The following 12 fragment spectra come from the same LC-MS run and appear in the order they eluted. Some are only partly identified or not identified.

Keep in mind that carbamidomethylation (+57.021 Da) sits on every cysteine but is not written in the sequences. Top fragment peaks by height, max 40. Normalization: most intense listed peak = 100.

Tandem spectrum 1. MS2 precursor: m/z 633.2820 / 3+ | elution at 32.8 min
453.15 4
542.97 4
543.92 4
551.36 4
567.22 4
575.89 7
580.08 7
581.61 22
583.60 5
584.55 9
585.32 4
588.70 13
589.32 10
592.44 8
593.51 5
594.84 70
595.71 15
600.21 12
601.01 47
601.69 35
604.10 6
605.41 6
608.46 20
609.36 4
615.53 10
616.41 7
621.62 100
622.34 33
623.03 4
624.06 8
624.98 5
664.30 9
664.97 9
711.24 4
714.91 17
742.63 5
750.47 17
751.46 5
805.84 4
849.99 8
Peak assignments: y11++ at 592.44, y14++ at 714.91, y17++ at 849.99, y13-H3PO4++ at 615.53, b12-H2O++ or a7 at 600.21, y13++ or y7-NH3 at 664.30, y15++ or y8-H3PO4 at 750.47, precursor-H3PO4+++ at 601.01
Candidates, best first: {"QAAQATGSPHTS[Phospho]PTHGGGR": 0.40, "QAAQATGS[Phospho]PHTSPTHGGGR": 0.15, "QAAQATGSPHT[Phospho]SPTHGGGR": 0.05}
Positional isomers that this scan does not fully resolve.

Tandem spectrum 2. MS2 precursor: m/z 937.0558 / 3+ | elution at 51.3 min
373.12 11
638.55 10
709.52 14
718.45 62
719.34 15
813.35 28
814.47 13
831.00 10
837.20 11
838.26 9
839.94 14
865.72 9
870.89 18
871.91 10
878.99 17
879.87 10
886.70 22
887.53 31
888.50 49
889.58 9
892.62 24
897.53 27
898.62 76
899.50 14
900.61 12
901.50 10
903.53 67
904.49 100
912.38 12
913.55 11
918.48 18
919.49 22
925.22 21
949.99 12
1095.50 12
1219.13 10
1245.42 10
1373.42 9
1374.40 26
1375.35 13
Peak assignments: y3 at 373.12, y7 at 813.35, y9 at 1095.50, y12++ at 718.45, y14++ at 839.94, y22+++ at 865.72, b11 at 1245.42, b12 at 1374.40, b21++ at 1219.13, y8-NH3 at 897.53, y12-H2O++ at 709.52, y14-H2O++ at 831.00, b8-H3PO4 at 837.20, b17-H3PO4++ at 949.99, precursor-H3PO4+++ at 904.49, y7 13C at 814.47, b12 13C at 1375.35
Candidates, best first: {"ITN[Deamidated]HEDGS[Phospho]PVNEPNET[Phospho]TPLTEPEK": 0.65, "ITNHEDGS[Phospho]PVN[Deamidated]EPNET[Phospho]TPLTEPEK": 0.15}

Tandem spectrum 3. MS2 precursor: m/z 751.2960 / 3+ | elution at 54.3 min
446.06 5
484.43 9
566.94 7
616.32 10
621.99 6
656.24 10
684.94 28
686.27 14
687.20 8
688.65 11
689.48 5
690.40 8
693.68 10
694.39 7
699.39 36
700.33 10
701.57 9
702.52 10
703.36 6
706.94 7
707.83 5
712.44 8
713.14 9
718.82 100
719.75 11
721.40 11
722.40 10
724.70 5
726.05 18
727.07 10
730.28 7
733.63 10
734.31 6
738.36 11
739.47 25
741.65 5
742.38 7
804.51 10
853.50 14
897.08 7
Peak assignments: y8++ at 484.43, y14++ at 853.50, y15++ at 897.08, y6-NH3 at 686.27, y10++ or a7 at 616.32, y12-H3PO4++ or y11++ at 699.39, y12-H2O++ or b8-H2O at 739.47, y14-H3PO4++ or y13++ at 804.51, precursor-H3PO4+++ at 718.82, y6-NH3 13C at 687.20
Candidates, best first: {"MGPSSSPIPS[Phospho]PS[Phospho]PS[Phospho]PTDSKR": 0.20, "MGPSSS[Phospho]PIPSPS[Phospho]PS[Phospho]PTDSKR": 0.10}
Positional isomers that this scan does not fully resolve.

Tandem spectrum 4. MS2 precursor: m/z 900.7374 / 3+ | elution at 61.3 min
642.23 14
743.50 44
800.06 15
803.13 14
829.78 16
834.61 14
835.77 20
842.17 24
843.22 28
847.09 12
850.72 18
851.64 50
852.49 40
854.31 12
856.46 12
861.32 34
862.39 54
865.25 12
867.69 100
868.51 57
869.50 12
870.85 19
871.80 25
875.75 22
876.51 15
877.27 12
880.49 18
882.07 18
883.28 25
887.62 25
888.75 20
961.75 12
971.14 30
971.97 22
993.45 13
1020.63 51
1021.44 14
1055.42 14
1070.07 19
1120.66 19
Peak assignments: y9 at 993.45, y17++ at 971.14, y18++ at 1020.63, y19++ at 1070.07, y20++ at 1120.66, b9 at 887.62, b16++ or b17-H3PO4++ at 854.31, precursor-H3PO4+++ at 867.69
Candidates, best first: {"GEAMATVVKPEES[Phospho]PAEVTS[Phospho]PVGPEK via the M+1 peak": 0.75, "GEAMATVVKPEES[Phospho]PAEVT[Phospho]SPVGPEK via the M+1 peak": 0.05}
Positional isomers that this scan does not fully resolve.

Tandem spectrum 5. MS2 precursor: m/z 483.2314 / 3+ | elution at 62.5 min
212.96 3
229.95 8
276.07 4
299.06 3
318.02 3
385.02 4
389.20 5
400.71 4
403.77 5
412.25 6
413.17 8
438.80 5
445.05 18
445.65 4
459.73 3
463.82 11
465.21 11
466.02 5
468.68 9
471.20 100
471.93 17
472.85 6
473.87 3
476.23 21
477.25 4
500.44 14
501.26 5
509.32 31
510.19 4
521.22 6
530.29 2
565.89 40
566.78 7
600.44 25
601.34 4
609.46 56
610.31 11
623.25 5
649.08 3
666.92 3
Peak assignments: y2 at 276.07, y3 at 389.20, y4 at 476.23, y5 at 623.25, y8++ at 509.32, y9++ at 565.89, y10++ at 609.46, y11++ at 666.92, b2 at 229.95, b9++ at 530.29, b2-NH3 at 212.96, b3-H2O at 299.06, b7++ or b4-NH3 at 413.17, y7++ or y11+++ at 445.05, y4 13C at 477.25
Candidates, best first: {"DNSIQ[Deamidated]HEFSLTR": 0.55, "DN[Deamidated]SIQHEFSLTR": 0.40}
Positional isomers that this scan does not fully resolve.

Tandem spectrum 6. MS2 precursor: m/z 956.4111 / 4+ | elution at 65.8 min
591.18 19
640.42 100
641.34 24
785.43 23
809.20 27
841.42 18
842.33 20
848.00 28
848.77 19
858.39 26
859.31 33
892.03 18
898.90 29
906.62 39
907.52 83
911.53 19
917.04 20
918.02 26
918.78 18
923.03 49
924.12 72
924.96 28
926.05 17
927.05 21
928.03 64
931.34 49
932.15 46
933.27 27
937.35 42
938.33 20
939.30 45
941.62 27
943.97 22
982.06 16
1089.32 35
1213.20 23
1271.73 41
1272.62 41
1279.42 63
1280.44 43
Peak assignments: y11 at 1279.42, y11++ at 640.42, b18++ at 841.42, b19++ at 898.90, b26++ at 1271.73, y8-H3PO4 at 858.39, y17-H3PO4++ at 907.52, b25-H2O++ at 1213.20, precursor-H3PO4++++ at 931.34, y11 13C at 1280.44
Candidates, best first: {"IVEGQGQGADAGPSADEVNNNTCSAVPPEGLMDS[Phospho]PEK via the M+2 peak": 0.15, "IVEGQGQGADAGPSADEVNN[Deamidated]NTCSAVPPEGLMDS[Phospho]PEK via the M+1 peak": 0.15, "IVEGQGQGADAGPSADEVN[Deamidated]NNTCSAVPPEGLMDS[Phospho]PEK via the M+1 peak": 0.10, "IVEGQGQGADAGPSADEVNNN[Deamidated]TCSAVPPEGLMDS[Phospho]PEK via the M+1 peak": 0.10}
The extra dalton could be deamidation or an isotope peak.

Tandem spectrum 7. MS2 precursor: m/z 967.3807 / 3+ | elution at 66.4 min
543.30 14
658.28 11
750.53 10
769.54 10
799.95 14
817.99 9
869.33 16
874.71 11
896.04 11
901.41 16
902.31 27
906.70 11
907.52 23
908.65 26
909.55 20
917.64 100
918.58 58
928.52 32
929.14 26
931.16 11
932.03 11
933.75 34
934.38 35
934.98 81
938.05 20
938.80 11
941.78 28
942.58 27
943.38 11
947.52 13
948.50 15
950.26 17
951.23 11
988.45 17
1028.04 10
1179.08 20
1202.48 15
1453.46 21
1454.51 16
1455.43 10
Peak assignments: y5 at 543.30, y6 at 658.28, y8 at 901.41, y9 at 988.45, y11 at 1202.48, y23+++ at 874.71, b12++ at 750.53, b13++ at 799.95, y19-H3PO4++ at 1028.04, b16-H2O++ at 947.52, b15++ or y24-H2O+++ at 906.70, precursor-H3PO4+++ at 934.38
Candidates, best first: {"YDS[Phospho]DGEKS[Phospho]DDNLVVDVSNEDPSSPR via the M+1 peak": 0.80, "Y[Phospho]DSDGEKS[Phospho]DDNLVVDVSNEDPSSPR via the M+1 peak": 0.05}
Positional isomers that this scan does not fully resolve.

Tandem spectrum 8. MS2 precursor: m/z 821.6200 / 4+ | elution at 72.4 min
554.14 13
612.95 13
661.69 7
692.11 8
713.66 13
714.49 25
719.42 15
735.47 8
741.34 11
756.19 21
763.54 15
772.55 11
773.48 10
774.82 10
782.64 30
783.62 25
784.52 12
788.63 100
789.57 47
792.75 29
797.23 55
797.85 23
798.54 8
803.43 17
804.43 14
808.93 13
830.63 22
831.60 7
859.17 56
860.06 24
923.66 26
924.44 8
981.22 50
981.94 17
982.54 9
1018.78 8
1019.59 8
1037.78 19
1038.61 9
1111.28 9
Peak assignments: y14++ at 830.63, y14+++ at 554.14, y15++ at 859.17, y16++ at 923.66, y17++ at 981.22, y18+++ at 692.11, b10++ at 661.69, b11++ at 719.42, b16++ at 982.54, b10-H3PO4++ at 612.95, b13-H3PO4++ at 763.54, b13-H2O++ at 803.43, y19++ or b18++ at 1111.28, precursor-H3PO4++++ at 797.23
Candidates, best first: {"YS[Phospho]EERESTFLDEGPNEQEITPLQHTPR via the M+1 peak": 0.35, "YSEERES[Phospho]TFLDEGPNEQEITPLQHTPR via the M+1 peak": 0.30, "YSEEREST[Phospho]FLDEGPNEQEITPLQHTPR via the M+1 peak": 0.15, "Y[Phospho]SEERESTFLDEGPNEQEITPLQHTPR via the M+1 peak": 0.10}
Positional isomers that this scan does not fully resolve.

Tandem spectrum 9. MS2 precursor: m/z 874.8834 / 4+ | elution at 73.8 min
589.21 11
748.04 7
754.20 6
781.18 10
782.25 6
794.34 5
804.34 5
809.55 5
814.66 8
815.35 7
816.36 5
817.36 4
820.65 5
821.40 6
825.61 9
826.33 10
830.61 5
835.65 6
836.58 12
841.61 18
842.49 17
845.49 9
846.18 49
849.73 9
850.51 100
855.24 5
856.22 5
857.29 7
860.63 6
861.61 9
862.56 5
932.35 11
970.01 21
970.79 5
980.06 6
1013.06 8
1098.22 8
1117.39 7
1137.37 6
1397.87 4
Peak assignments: no ion series assigned
Candidates, best first: none found

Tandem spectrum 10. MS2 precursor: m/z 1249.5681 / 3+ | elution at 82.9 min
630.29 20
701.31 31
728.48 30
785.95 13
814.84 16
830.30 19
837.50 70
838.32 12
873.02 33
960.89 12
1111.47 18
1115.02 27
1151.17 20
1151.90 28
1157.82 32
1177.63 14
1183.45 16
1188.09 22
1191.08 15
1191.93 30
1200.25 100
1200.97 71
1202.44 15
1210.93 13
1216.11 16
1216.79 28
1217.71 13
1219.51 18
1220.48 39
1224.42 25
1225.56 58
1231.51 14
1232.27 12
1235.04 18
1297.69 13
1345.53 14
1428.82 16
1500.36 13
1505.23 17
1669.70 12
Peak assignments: y5 at 630.29, y6 at 701.31, y7 at 830.30, y10 at 1111.47, y11 at 1225.56, y16++ at 873.02, b7 at 728.48, b12 at 1200.25, b12-NH3 at 1183.45, precursor-H3PO4+++ at 1216.79
Candidates, best first: {"GFPELALGTQDAGSEGAADDVAPSS[Phospho]PNPALEAPTQER via the M+1 peak": 0.65, "GFPELALGTQDAGSEGAADDVAPS[Phospho]SPNPALEAPTQER via the M+1 peak": 0.20}
Positional isomers that this scan does not fully resolve.

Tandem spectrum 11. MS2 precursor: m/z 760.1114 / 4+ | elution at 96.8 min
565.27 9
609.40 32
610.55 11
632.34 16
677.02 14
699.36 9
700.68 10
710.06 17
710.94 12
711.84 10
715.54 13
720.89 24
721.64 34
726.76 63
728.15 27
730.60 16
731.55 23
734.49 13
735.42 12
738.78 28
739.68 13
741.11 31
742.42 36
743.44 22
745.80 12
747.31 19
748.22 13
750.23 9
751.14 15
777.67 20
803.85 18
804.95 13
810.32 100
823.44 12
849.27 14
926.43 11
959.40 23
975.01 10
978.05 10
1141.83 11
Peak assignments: y5 at 632.34, y6 at 731.55, y8 at 959.40, b6 at 609.40, b8 at 823.44, b14++ at 750.23, y13-H3PO4++ at 720.89, b13-H2O++ at 677.02, b14-H2O++ at 741.11, b6 13C at 610.55
Candidates, best first: {"ADLPVITIDPAS[Phospho]PQS[Phospho]PESVDLVNEELK via the M+1 peak": 0.40, "ADLPVITIDPAS[Phospho]PQSPES[Phospho]VDLVNEELK via the M+1 peak": 0.30}
Positional isomers that this scan does not fully resolve.

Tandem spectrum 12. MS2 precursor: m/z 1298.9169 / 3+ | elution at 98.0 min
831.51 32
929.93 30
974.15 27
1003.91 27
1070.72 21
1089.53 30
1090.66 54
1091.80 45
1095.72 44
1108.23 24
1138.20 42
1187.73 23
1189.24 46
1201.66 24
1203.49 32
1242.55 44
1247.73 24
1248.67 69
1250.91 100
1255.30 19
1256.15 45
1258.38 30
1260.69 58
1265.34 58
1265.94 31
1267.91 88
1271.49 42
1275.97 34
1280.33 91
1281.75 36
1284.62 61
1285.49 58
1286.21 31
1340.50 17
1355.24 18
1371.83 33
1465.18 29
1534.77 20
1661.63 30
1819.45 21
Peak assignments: y15 at 1661.63, y15++ at 831.51, y18++ at 974.15, y22++ at 1189.24, b28++ at 1465.18, b22-H2O++ at 1108.23, precursor-H3PO4+++ at 1265.94
Candidates, best first: {"S[Phospho]ITNSTLTSTGSSEAPVSFDGLPLEEEVMEGDGSLEK via the M+1 peak": 0.15, "SITNS[Phospho]TLTSTGSSEAPVSFDGLPLEEEVMEGDGSLEK via the M+1 peak": 0.10, "SITNSTLTS[Phospho]TGSSEAPVSFDGLPLEEEVMEGDGSLEK via the M+1 peak": 0.05, "SITNSTLTSTGSS[Phospho]EAPVSFDGLPLEEEVMEGDGSLEK via the M+1 peak": 0.05}
Positional isomers that this scan does not fully resolve.

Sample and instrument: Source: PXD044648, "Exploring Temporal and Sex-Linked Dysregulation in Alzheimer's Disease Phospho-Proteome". Sample organism: Mus musculus. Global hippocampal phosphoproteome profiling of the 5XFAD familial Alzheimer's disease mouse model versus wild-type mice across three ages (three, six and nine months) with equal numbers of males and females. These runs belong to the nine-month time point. Conditions of this sample: material: hippocampus; time: 9 months of age; extract: TiO2-enriched phosphopeptides. Protease used: trypsin. The instrument was LTQ Orbitrap Elite, and the fragmentation method was CID. Fragment m/z values are accurate only to about 0.5.